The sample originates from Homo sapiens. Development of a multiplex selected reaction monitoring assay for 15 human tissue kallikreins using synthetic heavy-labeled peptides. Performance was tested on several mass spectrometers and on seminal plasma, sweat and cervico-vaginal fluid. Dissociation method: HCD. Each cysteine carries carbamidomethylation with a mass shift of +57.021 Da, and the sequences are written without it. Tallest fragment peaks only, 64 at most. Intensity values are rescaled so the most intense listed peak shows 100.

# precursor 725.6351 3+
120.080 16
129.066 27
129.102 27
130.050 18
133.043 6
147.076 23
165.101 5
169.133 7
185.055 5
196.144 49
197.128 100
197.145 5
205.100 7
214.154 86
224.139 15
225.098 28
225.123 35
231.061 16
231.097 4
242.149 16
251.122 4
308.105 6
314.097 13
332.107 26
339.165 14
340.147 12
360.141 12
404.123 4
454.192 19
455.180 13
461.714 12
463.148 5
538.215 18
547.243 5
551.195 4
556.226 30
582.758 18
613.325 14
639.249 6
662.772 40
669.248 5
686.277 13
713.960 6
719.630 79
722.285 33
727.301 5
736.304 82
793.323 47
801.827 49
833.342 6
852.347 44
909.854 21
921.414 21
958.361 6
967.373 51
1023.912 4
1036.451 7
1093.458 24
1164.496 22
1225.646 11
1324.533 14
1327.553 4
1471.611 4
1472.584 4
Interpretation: QIDDTMFCAGDKAGRDSCQ - high
Elemental formula: C85H135N27O34S3; Calculated mass: 2173.8827 Da; Explained intensity: 75%; Protein match: Kallikrein-5 (KLK5, Q9Y337); Neutral mass: 2173.883 Da
Explained peaks:
120.08	immonium F
129.07	y(1)-H2O
130.05	y(1)-NH3
133.04	immonium C(cam)
147.08	y(1)
214.15	a(2)
224.14	b(2)-H2O
225.12	b(2)-NH3
231.06	int DD
242.15	b(2)
308.11	int FC
314.10	int DDT-H2O
332.11	int DDT
339.17	b(3)-H2O
340.15	b(3)-NH3
404.12	int CAGD
454.19	b(4)-H2O
455.18	b(4)-NH3
463.15	int DDTM
547.24	y(10)²⁺
556.23	b(5)-NH3
582.76	y(11)²⁺
662.77	y(12)²⁺
686.28	b(6)-H2O
719.63	parent-H2O³⁺
722.29	y(6)
727.30	b(13)²⁺
736.30	y(13)²⁺
793.32	y(7)
801.83	y(14)²⁺
833.34	b(7)-H2O
852.35	y(15)²⁺
909.85	y(16)²⁺
921.41	y(8)
958.36	y(17)-H2O²⁺
967.37	y(17)²⁺
1023.91	y(18)²⁺
1036.45	y(9)
1093.46	y(10)
1164.50	y(11)
1324.53	y(12)
1471.61	y(13)